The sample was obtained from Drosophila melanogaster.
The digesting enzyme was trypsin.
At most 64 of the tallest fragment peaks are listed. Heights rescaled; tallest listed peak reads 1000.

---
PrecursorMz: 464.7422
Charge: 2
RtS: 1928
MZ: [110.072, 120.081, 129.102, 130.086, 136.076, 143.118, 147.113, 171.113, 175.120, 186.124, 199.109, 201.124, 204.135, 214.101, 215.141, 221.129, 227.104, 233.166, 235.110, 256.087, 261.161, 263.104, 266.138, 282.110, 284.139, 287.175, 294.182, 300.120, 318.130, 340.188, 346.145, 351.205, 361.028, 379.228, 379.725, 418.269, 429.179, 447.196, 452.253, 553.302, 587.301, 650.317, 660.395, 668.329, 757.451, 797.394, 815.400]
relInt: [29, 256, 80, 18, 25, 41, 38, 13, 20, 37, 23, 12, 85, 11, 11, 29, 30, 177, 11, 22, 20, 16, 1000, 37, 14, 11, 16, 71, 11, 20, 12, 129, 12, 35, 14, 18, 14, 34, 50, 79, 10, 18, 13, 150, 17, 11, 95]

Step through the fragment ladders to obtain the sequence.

Converting the precursor at m/z 464.7422 (2+) to neutral mass gives 927.470 Da.

y series, reading in from the C-terminus, initial value water plus a proton (19.018):
y1 147.113: +128.095 = K
y2 204.135: +57.022 = G
y3 351.205: +147.070 = F
y4 452.253: +101.048 = T
y5 553.302: +101.049 = T
y6 668.329: +115.027 = D
y7 815.400: +147.071 = F
Subtract the last y ion from the whole peptide (MH+): 113.08 = L/I

The assignment is LFDTTFGK, and calculation gives its mass as 927.470 Da. The steps do not tell L from I, so the letters chosen there are not shown by the ladders.

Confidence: 0.99
Assignments:
y1 147.113
y2 204.135
y3 351.205
y4 452.253
y5 553.302
y6 668.329
y7 815.400
b2 261.161
y1-18 129.102
y1-17 130.086
y2-18 186.124
y6-18 650.317
y7-18 797.394
a2 233.166
DTT-18 internal 300.120
DTT internal 318.130
imm F 120.081